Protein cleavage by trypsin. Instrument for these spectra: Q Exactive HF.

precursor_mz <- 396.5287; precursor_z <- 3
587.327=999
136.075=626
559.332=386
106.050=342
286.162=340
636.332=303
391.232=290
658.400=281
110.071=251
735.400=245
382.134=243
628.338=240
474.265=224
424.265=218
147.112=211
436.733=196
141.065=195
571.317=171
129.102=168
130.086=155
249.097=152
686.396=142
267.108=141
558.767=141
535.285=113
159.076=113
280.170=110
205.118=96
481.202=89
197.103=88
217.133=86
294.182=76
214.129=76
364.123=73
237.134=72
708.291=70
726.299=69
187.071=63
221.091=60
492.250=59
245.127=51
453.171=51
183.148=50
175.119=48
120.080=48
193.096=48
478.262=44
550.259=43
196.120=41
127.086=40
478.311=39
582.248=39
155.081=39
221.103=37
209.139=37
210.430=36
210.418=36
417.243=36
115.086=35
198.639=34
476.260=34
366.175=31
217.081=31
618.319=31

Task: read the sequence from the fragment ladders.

The precursor has m/z 396.5287 and charge 3+, which gives a neutral mass of 1186.564 Da.

y ions in order from the C-terminus, measured from water plus a proton (19.018):
y1 147.112: +128.094 = K
y2 294.182: +147.070 = F
y3 391.232: +97.050 = P
y4 478.262: +87.030 = S
y5 535.285: +57.023 = G
y6 636.332: +101.047 = T
y7 735.400: +99.068 = V
Whole peptide (MH+) minus the last y ion: 452.17 = a gap, left open

b series, N-terminal residue first, counted from a proton (1.007):
b(n) 187.071: +186.064 = a gap that could be W, or A + D, or E + G
b(n) 453.171: +266.100 = a gap that could be E + H

Sequence with mass gaps: <186.064><266.100>VTGSPFK.

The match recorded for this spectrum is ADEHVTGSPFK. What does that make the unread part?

AD weighs 186.064, for the gap of 186.064.
EH weighs 266.102, for the gap of 266.100.
The peptide's calculated mass is 1186.562 Da.

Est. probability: 0.99
Ion assignments: 147.11 -> y1 +K | 294.18 -> y2 +F | 391.23 -> y3 +P | 196.12 -> y3(2+) | 478.26 -> y4 +S | 535.29 -> y5 +G | 636.33 -> y6 +T | 735.40 -> y7 +V | 436.73 -> y8(2+) +H | 558.77 -> y10(2+) +DE | 187.07 -> b2 +AD | 453.17 -> b4 +EH | 129.10 -> y1-18 | 130.09 -> y1-17 | 618.32 -> y6-18 | 492.25 -> y9-18(2+) | 550.26 -> y10-17(2+) | 159.08 -> a2 | 364.12 -> int(DEH-18) | 366.18 -> int(EHV) | 382.13 -> int(DEH) | 481.20 -> int(DEHV) | 110.07 -> imm H | 120.08 -> imm F